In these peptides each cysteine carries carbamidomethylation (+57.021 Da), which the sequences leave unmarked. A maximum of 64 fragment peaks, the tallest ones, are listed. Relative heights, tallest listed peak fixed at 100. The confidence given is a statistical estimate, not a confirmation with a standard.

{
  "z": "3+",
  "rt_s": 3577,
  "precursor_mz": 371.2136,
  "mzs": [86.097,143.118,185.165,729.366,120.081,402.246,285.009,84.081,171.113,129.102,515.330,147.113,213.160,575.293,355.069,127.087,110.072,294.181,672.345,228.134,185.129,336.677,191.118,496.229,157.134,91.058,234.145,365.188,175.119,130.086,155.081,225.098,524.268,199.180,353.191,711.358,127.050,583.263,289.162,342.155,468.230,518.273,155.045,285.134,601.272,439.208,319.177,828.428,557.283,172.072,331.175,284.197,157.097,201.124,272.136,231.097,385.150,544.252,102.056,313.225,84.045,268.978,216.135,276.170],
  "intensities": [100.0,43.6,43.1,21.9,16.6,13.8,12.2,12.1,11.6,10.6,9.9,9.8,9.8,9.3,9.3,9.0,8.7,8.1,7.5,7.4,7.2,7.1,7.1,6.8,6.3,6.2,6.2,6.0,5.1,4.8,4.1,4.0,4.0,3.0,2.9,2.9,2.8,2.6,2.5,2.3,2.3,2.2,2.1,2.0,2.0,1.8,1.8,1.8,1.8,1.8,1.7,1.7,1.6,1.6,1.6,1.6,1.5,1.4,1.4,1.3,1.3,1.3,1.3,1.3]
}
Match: VIAVGPGFHSK
Estimated probability: 0.99
Chemical formula: C52H82N14O13; Precursor mass error: +0.4 ppm; Share of listed intensity explained: 77%; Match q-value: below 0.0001
Assignments:
84.081	immonium K-NH3
86.097	immonium L/I
110.072	immonium H
120.081	immonium F
127.087	int(GP-CO)
129.102	y1-H2O
130.086	y1-NH3
143.118	int(AV-CO)
147.113	y1
155.081	int(GP)
157.097	int(VG)
157.134	int(IA-CO)
171.113	int(AV)
185.129	int(IA)
185.165	a2
213.160	b2
216.135	y2-H2O
225.098	int(HS)
228.134	int(AVG)
234.145	y2
284.197	b3
285.134	int(FH)
336.677	y6++
342.155	int(GFH)
353.191	y3-H2O
365.188	y7++
439.208	int(PGFH)
518.273	y4
557.283	y5-H2O
575.293	y5
672.345	y6
711.358	y7-H2O
729.366	y7
828.428	y8

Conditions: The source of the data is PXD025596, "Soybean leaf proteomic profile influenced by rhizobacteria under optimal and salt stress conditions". The specimen is from Glycine max. Recorded for this sample: material: leaf; setting: growth chamber, vermiculite; time: 28 days after planting. Proteins were subjected to digestion with trypsin. The measurements were made on Q Exactive HF.